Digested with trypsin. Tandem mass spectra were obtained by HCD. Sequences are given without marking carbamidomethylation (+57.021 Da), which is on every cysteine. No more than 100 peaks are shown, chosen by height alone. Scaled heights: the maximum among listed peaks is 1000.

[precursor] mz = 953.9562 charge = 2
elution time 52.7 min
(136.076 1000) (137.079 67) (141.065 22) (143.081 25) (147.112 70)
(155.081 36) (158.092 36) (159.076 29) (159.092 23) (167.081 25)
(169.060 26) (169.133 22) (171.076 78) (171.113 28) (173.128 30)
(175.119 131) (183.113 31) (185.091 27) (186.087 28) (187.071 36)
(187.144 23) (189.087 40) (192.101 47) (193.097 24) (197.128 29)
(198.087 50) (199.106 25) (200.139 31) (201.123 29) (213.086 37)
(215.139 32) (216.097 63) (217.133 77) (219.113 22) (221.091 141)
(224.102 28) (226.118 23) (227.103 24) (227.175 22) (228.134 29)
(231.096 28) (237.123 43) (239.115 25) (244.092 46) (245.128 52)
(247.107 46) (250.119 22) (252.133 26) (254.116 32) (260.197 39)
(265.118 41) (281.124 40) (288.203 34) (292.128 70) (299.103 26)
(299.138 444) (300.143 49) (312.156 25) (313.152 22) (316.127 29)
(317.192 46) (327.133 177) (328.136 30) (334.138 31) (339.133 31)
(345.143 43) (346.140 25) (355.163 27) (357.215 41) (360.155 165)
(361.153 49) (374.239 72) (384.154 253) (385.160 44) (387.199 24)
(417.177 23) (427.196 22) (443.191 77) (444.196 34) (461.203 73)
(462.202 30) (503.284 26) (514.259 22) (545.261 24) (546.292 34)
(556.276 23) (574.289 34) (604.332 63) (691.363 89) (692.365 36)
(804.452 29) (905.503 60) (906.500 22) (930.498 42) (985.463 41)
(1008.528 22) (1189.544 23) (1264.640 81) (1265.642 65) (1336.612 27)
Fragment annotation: 147.112 y1, 260.197 y2, 374.239 y3, 503.284 y4, 604.332 y5, 691.363 y6, 804.452 y7, 905.503 y8, 1264.640 y11, 327.133 b2, 384.154 b3, 357.215 y3-NH3, 299.138 a2, 141.065 internal AS-H2O, 159.076 internal AS, 171.076 internal ST-H2O, 171.113 internal TP-CO, 173.128 internal LS-CO, 183.113 internal LS-H2O, 187.144 internal TL-CO, 189.087 internal ST, 193.097 internal YG-CO, 197.128 internal TL-H2O, 198.087 internal GAS-H2O, 199.106 internal TP, 200.139 internal NL-CO, 201.123 internal LS, 213.086 internal TE-H2O, 215.139 internal TL, 216.097 internal GAS, 217.133 internal PF-CO, 221.091 internal YG, 228.134 internal NL, 231.096 internal TE, 244.092 internal EN, 245.128 internal PF, 292.128 internal YGA, 345.143 internal TEN, 360.155 internal PFD, 461.203 internal TPFD, 574.289 internal PFDTL, 136.076 imm Y, 137.079 imm Y 13C, 300.143 a2 13C, 328.136 b2 13C, 385.160 b3 13C, 462.202 internal TPFD 13C, 692.365 y6 13C, 906.500 y8 13C, 1265.642 y11 13C
Proposed peptide: YYGASTPFDTLSTENLK [confident, 99%]
Modified residues: none; Molecular formula: C86H127N19O30; Calculated mass: 1905.8996 Da; Matched intensity: 72%; Bond coverage: 11 of 16; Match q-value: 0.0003; Observed mass: 1905.898 Da